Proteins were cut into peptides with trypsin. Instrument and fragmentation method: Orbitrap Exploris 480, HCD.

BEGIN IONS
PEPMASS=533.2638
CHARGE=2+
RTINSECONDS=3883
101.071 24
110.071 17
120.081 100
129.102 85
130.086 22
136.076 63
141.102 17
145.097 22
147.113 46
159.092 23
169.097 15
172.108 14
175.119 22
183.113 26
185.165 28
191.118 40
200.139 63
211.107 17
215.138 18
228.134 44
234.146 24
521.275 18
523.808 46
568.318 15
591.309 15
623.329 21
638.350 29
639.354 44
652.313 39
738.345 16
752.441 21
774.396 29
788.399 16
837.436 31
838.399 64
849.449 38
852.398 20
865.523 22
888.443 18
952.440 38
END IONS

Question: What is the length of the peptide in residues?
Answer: Number of residues: 8.

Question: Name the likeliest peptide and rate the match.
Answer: INWMM(ox)NIK
Match probability: 0.98
Other contenders: none

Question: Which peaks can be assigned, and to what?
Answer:
y1 147.113
y4 521.275
y5 652.313
y6 838.399
y7 952.440
b2 228.134
y1-H2O 129.102
y1-NH3 130.086
y6-CH4SO 774.396
y7-CH4SO 888.443
b2-NH3 211.107
a2 200.139
Imm-W 159.092

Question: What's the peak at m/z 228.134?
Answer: The peak at m/z 228.134 is assigned to b2, which represents the first 2 residues (IN), charge 1+.

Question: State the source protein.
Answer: succinate dehydrogenase (DWW10_09320, A0A412YBH1, Bacteroides intestinalis), residues 506 to 513; number of other genes with the same peptide: 2.